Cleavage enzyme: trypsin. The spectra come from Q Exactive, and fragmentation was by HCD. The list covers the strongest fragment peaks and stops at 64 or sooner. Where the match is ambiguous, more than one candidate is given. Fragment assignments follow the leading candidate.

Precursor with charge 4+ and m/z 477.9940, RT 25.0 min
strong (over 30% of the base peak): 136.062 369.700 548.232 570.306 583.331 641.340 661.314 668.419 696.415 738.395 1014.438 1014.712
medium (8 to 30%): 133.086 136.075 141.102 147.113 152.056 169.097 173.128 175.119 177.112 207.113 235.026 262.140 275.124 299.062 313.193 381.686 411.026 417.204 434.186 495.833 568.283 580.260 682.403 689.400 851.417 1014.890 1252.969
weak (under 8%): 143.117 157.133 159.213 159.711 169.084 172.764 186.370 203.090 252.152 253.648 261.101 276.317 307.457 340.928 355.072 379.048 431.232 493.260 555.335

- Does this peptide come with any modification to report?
  No modification to report.

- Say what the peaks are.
  Y immonium = 136.075 | y1+ = 147.113 | y2+ = 262.140 | b2+ = 275.124 | b7-H2O++ = 381.686 | b4+ = 417.204 | y4+ = 434.186 | y5+ = 548.232 | b11++ = 568.283 | b5+ = 580.260 | y6+ = 661.314 | b14++ = 738.395 | b8+ = 851.417

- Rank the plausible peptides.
    HHAAYVTALNGLLNGDDK 0.99

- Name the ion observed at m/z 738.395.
  m/z 738.395, ion b14++, the first 14 residues (HHAAYVTALNGLLN), charge 2+.

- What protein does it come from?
  Superoxide dismutase (CCNA_03672, A0A0H3CDZ7), residues 31 to 48.

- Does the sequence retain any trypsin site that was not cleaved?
  No missed cleavages.